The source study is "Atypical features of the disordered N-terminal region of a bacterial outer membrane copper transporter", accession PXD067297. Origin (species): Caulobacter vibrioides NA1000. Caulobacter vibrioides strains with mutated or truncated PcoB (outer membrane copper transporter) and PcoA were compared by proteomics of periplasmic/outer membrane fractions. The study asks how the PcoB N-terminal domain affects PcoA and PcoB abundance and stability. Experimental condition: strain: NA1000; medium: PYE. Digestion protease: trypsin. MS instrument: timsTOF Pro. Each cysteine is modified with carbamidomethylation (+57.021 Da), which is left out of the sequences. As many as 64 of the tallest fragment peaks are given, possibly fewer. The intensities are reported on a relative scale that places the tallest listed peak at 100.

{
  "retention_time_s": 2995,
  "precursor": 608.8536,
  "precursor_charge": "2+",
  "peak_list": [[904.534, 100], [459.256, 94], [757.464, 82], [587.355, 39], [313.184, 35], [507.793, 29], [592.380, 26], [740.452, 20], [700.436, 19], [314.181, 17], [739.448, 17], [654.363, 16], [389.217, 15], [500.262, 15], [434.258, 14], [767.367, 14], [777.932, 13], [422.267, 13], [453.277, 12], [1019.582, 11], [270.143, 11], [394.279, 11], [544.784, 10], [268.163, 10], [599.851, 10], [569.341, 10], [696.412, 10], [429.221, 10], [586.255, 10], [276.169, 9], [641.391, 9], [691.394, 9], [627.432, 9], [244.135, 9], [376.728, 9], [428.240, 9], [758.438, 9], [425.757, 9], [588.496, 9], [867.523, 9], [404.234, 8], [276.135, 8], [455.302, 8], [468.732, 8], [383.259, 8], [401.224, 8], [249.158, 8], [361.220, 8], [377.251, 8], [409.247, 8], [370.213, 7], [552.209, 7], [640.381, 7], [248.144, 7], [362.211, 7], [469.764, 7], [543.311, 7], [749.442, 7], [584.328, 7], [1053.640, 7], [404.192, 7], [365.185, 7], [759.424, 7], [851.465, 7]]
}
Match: ALQFGIKPPVF (confident)
Modifications: none; Share of listed intensity explained: 44%; Bonds covered: 6 of 10; Protein: Lon protease (lon, B8GX12); Peptide ends: one end was not made by the enzyme; Order not fixed by the main ion series: A1-Q3, P9-F11
Labelled peaks: 362.211 is y3 | 459.256 is y4 | 587.355 is y5 | 700.436 is y6 | 757.464 is y7 | 904.534 is y8 | 313.184 is b3 | 740.452 is b7-H2O | 599.851 is precursor-H2O^2 | 276.135 is QF internal | 389.217 is LQF internal